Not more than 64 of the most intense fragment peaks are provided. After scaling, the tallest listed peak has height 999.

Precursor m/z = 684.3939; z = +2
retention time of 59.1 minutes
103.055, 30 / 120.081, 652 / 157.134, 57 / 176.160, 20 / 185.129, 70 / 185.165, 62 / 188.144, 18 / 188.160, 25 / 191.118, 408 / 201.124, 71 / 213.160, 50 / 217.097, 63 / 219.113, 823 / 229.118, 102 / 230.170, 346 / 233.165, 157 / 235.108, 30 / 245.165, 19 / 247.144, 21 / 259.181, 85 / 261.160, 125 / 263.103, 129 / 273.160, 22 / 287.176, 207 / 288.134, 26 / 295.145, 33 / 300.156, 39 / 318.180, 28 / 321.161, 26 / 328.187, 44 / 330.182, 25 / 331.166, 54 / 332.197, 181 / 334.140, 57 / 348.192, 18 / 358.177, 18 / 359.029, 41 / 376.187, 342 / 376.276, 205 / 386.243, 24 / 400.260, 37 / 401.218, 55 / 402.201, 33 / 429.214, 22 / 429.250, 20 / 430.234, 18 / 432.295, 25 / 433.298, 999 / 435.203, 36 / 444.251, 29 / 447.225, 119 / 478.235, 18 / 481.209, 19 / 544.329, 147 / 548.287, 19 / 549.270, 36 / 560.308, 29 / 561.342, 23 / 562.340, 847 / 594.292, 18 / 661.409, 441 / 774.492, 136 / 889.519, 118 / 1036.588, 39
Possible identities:
#1 FALFDLVEGK(tmt), 99%
PTMs: a TMT 6/10/11-plex tag on K10
Molecular formula: C63[13C]4H103N12[15N]O17
Theoretical neutral mass: 1366.7699 Da
Explained intensity: 84%
Protein match: Myomesin-1 (Myom1, Q62234)
Position in protein: 677-686
Observed mass: 1366.773 Da
Fragment matches: 120.081 imm(F); 157.134 int(AL-CO); 185.129 int(AL); 185.165 int(LV-CO); 191.118 a2; 201.124 int(DL-CO); 213.160 int(LV); 219.113 b2; 229.118 int(DL); 230.170 tag ion; 233.165 int(LF-CO); 235.108 int(FD-CO); 261.160 int(LF); 263.103 int(FD); 328.187 int(DLV); 332.197 b3; 376.187 int(LFD); 376.276 y1; 433.298 y2; 447.225 int(ALFD); 544.329 y3-H2O; 562.340 y3; 594.292 b5; 661.409 y4; 774.492 y5; 889.519 y6; 1036.588 y7

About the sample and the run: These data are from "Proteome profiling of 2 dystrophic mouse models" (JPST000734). Organism: Mus musculus. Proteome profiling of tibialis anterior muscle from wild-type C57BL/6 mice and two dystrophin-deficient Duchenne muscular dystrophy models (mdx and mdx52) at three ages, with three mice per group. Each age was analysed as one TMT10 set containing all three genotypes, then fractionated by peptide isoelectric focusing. The sample: strain: C57BL/6 background; material: tibialis anterior muscle; health: mixed: healthy and Duchenne muscular dystrophy models; time: 16 weeks of age; multiplexed genotypes: wild type, mdx, mdx52 (3 mice each); fraction: IEF fraction 43. The sample was digested using trypsin. Acquisition: HCD on Q Exactive.